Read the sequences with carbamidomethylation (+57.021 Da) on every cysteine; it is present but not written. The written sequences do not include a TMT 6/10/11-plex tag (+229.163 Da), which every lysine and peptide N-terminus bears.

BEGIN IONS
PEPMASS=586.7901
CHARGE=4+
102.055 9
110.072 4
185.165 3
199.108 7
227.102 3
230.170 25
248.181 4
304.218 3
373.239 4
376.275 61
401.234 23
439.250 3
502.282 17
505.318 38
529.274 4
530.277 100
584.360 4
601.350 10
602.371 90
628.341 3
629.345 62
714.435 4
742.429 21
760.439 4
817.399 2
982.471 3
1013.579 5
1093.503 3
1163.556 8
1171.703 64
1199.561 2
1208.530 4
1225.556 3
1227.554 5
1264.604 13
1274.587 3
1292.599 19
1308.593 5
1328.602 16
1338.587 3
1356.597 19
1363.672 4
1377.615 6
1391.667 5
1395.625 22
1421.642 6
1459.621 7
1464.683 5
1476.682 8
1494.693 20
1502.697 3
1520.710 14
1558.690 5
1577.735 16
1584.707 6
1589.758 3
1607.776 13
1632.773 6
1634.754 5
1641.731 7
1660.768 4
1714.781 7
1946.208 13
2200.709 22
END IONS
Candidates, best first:
1. GNEVIVSM[+15.9949]NEVEGTPEK plus a calcium ion in place of two protons (+37.947 Da), site not determined - 0.90
Protein's organism: Staphylococcus aureus
Annotation: 530.28 (b3), 602.37 (y3), 629.35 (b4), 376.28 (y1), 505.32 (y2), 230.17 (tag ion), 401.23 (b2), 742.43 (b5), 1292.60 (b10-CH4SO), 1356.60 (b10), 502.28 (a3), 1577.74 (b13-CH4SO), 1328.60 (a10), 1520.71 (b12-CH4SO), 601.35 (a4), 102.06 (imm. E), 1641.73 (b13), 199.11 (internal-TP), 1584.71 (b12), 1391.67 (b11-CH4SO), 760.44 (y5), 584.36 (y3-H2O), 714.44 (a5), 373.24 (a2), 227.10 (internal-PE), 1338.59 (b10-H2O)

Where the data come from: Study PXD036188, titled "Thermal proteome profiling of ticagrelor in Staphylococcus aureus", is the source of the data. Species: Staphylococcus aureus. Sample conditions: tmt mix: ticagrelor doses and temperatures (2D thermal proteome profiling). Protease for the digest: trypsin. Tandem mass spectra were obtained on Q Exactive.